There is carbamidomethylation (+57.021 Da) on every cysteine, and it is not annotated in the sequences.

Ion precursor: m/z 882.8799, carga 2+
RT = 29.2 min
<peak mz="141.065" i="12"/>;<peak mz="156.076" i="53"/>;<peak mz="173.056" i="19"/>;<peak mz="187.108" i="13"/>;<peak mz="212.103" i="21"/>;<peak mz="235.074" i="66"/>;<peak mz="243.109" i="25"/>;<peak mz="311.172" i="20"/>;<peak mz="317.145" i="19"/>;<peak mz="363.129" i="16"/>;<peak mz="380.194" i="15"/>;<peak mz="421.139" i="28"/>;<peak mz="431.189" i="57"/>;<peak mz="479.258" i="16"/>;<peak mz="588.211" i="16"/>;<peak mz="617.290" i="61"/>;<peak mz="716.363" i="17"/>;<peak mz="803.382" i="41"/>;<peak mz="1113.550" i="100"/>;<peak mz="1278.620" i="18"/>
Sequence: M(ox)SGECAPNVSVSVSTSH
Match confidence: firm, 99%
Could also be: none in contention
Elemental formula: C69H113N21O29S2
Calculated mass: 1763.7454 Da
Error: -0.1 ppm
Intensity explained: 82%
Backbone bonds with an ion: 9 of 16
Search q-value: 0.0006
Protein match: Keratin, type II cytoskeletal 1 (KRT1, P04264)
Taxon: Homo sapiens
Order not shown by the fragments: M1-S2, G3-E4, C5-A6, P7-V9, S12-V13, S14-T15
Annotated peaks:
y1: 156.076
y2: 243.109
y4: 431.189
y6: 617.290
y7: 716.363
y8: 803.382
y11: 1113.550
b2: 235.074
b4: 421.139
b6-CH4SO: 588.211
int. VS: 187.108
int. PN: 212.103
int. PNV: 311.172

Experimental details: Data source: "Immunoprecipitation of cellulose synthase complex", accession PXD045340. This sample is of Arabidopsis thaliana origin. Sample details: material: seedlings; genotype: expressing LTi6b-GFP; treatment: control bait LTi6b-GFP; time: 10 days old; extract: GFP-Trap immunoprecipitation, on-bead trypsin digest. Peptides were generated by digestion with trypsin. Peptides were fragmented with HCD and the spectra were recorded on Q Exactive.